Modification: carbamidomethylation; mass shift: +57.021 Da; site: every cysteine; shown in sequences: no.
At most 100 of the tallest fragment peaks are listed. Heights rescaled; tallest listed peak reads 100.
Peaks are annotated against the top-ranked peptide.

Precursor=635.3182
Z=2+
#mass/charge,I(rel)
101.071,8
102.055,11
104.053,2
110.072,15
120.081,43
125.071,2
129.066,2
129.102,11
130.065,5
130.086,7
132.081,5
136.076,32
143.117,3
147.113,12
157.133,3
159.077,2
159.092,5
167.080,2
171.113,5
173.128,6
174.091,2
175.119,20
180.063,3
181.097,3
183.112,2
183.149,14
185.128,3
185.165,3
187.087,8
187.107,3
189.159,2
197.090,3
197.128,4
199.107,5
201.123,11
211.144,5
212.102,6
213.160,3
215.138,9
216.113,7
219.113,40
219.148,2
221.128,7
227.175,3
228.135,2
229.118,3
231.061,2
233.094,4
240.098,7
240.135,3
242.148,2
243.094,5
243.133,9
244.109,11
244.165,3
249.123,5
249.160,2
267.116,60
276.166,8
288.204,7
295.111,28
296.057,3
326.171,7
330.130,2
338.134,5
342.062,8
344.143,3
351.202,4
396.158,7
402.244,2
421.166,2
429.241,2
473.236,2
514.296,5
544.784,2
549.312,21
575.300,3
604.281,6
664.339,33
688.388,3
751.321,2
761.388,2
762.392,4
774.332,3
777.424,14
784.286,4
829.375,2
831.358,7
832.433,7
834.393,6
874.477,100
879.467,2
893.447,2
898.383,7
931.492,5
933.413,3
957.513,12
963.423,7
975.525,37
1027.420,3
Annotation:
mz,ion
175.119,y1
402.244,y3
549.312,y4
664.339,y5
777.424,y6
874.477,y7
975.525,y8
295.111,b2
396.158,b3
957.513,y8-H2O
544.784,y9-H2O^2+
267.116,a2
171.113,internal TP-CO
181.097,internal TP-H2O
183.149,internal PI-CO
199.107,internal TP
201.123,internal ID-CO
211.144,internal PI
228.135,internal VQ
229.118,internal ID
233.094,internal MT
326.171,internal PID
473.236,internal PIDF
101.071,Imm-Q
104.053,Imm-M
120.081,Imm-F
136.076,Imm-Y
Possible identities:
#1 YMTPIDFVQR - confident, 99%
Molecular formula: C58H88N14O16S | Theoretical neutral mass: 1268.6223 Da | Mass error: -0.4 ppm | Intensity explained: 56% | Bond coverage: 7 of 9 | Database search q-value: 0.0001 | Organism: Danio rerio | Order not fixed by the main ion series: Y1-M2, V8-Q9

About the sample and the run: Derived from Danio rerio. Recorded for this sample: material: larval heads. Digestion: trypsin. Recorded on Q Exactive. The peak lists were processed by MaxQuant, which moves fragments of known charge to their 1+ m/z.